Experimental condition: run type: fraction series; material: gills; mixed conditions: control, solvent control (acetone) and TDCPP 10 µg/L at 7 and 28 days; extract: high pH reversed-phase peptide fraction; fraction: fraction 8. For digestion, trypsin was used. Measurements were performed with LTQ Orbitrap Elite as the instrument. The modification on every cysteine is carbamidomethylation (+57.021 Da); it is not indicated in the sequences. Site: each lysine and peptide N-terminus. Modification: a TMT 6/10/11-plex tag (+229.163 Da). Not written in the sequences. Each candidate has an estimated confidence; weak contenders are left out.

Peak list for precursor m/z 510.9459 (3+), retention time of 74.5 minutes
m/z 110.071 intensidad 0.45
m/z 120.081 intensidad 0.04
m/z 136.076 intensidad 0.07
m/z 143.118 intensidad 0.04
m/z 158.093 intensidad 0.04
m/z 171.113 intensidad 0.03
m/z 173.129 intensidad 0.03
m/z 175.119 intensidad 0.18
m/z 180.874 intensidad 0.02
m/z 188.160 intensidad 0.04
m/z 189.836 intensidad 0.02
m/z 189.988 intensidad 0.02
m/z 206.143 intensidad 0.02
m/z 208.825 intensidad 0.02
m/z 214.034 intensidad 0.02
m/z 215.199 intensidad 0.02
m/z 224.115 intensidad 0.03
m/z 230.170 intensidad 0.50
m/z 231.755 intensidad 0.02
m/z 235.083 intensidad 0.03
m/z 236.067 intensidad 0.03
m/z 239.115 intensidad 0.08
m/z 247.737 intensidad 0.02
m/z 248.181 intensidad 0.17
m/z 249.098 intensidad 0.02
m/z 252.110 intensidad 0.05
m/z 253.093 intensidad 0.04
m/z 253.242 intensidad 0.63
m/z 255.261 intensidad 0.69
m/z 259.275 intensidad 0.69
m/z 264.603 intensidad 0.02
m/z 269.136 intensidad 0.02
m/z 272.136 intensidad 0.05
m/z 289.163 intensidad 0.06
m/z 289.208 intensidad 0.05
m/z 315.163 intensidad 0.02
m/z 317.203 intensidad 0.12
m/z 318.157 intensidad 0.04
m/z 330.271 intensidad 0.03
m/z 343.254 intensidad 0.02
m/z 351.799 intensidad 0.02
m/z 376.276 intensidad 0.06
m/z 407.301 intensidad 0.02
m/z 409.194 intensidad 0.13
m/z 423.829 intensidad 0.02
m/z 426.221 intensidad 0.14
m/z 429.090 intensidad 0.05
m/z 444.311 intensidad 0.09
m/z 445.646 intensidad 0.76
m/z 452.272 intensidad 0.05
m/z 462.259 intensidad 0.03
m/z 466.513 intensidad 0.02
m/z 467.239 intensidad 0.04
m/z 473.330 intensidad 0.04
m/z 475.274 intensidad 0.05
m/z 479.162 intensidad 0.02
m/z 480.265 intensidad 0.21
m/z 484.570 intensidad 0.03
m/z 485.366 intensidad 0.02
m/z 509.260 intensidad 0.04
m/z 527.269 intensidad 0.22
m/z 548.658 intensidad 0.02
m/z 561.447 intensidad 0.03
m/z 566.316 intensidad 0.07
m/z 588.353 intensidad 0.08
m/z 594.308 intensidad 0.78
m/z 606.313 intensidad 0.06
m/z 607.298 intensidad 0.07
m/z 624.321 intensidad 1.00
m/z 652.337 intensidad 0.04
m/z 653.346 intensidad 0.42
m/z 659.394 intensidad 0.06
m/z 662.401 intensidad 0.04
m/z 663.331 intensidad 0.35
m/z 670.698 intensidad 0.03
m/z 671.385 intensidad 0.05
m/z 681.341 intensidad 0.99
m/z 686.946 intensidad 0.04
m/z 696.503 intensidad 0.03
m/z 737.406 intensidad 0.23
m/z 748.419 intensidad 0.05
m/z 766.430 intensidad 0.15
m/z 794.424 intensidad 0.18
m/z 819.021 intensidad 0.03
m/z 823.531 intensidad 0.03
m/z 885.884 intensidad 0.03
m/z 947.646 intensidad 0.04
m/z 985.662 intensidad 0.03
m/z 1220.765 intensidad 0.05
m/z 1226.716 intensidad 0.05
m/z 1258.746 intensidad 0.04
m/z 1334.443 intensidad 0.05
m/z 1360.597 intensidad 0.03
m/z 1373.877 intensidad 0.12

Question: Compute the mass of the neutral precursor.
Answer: Mass (neutral) 1529.816 Da, computed as (m/z − 1.00728) × 3.

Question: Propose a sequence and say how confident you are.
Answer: SYNSILPTHNR [very strong]

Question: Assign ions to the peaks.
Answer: 110.071 -> immonium H, 136.076 -> immonium Y, 158.093 -> y1-NH3, 175.119 -> y1, 224.115 -> int. HN-CO, 230.170 -> tag ion, 239.115 -> int. TH, 252.110 -> int. HN, 272.136 -> y2-NH3, 289.163 -> y2, 289.208 -> a1, 317.203 -> b1, 409.194 -> y3-NH3, 426.221 -> y3, 452.272 -> a2, 462.259 -> b2-H2O, 480.265 -> b2, 509.260 -> y4-H2O, 527.269 -> y4, 566.316 -> a3, 594.308 -> b3, 606.313 -> y5-H2O, 607.298 -> y5-NH3, 624.321 -> y5, 653.346 -> a4, 663.331 -> b4-H2O, 681.341 -> b4, 737.406 -> y6, 766.430 -> a5, 794.424 -> b5

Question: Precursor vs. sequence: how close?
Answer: Calculated m/z: 510.9457; error: +0.4 ppm.

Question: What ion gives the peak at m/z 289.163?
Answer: What appears at m/z 289.163 is y2, namely the last 2 residues (NR), charge 1+.

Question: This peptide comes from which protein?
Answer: Cilia- and flagella-associated protein 97 (MGAL_10B037556, A0A8B6G465), residues 4 to 14.

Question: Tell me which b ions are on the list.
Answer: b1, b2, b3, b4 and b5.